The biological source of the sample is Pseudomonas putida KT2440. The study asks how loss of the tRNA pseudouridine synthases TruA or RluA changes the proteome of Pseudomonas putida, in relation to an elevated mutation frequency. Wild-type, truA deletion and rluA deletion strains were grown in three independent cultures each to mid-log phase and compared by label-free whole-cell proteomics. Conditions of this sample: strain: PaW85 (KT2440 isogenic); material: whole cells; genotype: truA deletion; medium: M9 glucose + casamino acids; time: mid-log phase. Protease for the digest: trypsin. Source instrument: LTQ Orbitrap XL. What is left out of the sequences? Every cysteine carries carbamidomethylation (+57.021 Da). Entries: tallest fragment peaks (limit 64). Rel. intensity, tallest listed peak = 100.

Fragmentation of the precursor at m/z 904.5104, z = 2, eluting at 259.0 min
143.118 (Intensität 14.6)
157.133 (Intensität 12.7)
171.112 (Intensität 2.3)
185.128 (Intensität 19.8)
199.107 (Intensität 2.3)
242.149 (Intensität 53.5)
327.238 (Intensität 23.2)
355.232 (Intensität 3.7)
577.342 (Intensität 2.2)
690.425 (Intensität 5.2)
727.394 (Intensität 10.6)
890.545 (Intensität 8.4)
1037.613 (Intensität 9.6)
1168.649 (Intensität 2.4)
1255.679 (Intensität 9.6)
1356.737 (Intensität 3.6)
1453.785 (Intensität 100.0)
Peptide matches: {"AIGIPTSMFTVIFALAR": "99%"}
Bonds covered: 10 of 16; From protein: Citrate synthase (gltA, Q88FA4); Location: 373-389; Species: Pseudomonas putida; Observed mass: 1807.006 Da; Stretches of unproven order: A1-I2, T10-V11, F13-R17
What each peak is: 143.118 internal IG-28 | 157.133 a2 | 171.112 internal IG | 185.128 b2 | 199.107 internal PT | 242.149 b3 | 327.238 a4 | 355.232 b4 | 577.342 y5 | 690.425 y6 | 727.394 y13^2 | 890.545 y8 | 1037.613 y9 | 1168.649 y10 | 1255.679 y11 | 1356.737 y12 | 1453.785 y13